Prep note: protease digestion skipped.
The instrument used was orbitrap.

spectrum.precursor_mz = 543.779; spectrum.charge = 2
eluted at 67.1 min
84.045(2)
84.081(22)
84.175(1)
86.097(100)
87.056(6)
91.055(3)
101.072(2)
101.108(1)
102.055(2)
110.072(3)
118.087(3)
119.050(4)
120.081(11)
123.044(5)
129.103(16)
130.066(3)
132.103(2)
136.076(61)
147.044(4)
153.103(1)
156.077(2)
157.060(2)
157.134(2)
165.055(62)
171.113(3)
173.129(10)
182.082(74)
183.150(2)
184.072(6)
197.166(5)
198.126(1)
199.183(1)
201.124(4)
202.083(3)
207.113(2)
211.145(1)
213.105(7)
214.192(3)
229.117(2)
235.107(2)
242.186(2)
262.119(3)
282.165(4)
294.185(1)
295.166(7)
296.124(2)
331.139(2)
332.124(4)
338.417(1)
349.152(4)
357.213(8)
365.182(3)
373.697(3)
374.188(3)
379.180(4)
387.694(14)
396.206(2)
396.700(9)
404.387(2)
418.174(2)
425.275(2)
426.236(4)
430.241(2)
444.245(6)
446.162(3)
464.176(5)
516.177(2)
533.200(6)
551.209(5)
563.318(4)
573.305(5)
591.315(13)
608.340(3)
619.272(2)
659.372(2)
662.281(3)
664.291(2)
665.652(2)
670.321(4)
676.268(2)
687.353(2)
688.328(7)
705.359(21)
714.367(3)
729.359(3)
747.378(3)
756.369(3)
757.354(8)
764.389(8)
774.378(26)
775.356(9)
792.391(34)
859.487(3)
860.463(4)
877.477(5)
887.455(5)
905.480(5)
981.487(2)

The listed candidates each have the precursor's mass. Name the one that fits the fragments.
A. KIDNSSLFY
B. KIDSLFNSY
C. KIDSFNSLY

Candidate C: KIDSFNSLY. Matched b and y ions: 4 for A, 5 for B and 10 for C.

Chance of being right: 0.99
Peak labels: 86.10 = imm L/I; 182.08 = y(1); 136.08 = imm Y; 792.39 = b(7); 774.38 = b(7)-H2O; 84.08 = imm K-NH3; 705.36 = b(6); 387.69 = b(7)-H2O²⁺; 591.32 = b(5); 120.08 = imm F; 173.13 = int SL-CO; 396.70 = b(7)²⁺; 775.36 = b(7)-NH3; 357.21 = b(3); 295.17 = y(2); 688.33 = b(6)-NH3; 87.06 = imm N; 444.25 = b(4); 184.07 = int NS-H2O; 877.48 = a(8); 464.18 = int DSFN; 905.48 = b(8); 573.31 = b(5)-H2O; 887.46 = b(8)-H2O; 201.12 = int SL; 563.32 = a(5); 349.15 = int SFN; 426.24 = b(4)-H2O; 202.08 = int NS; 214.19 = a(2); 262.12 = int FN; 687.35 = b(6)-H2O; 331.14 = int SFN-H2O; 242.19 = b(2); 235.11 = int SF; 229.12 = int ID; 207.11 = int SF-CO; 101.11 = a(1)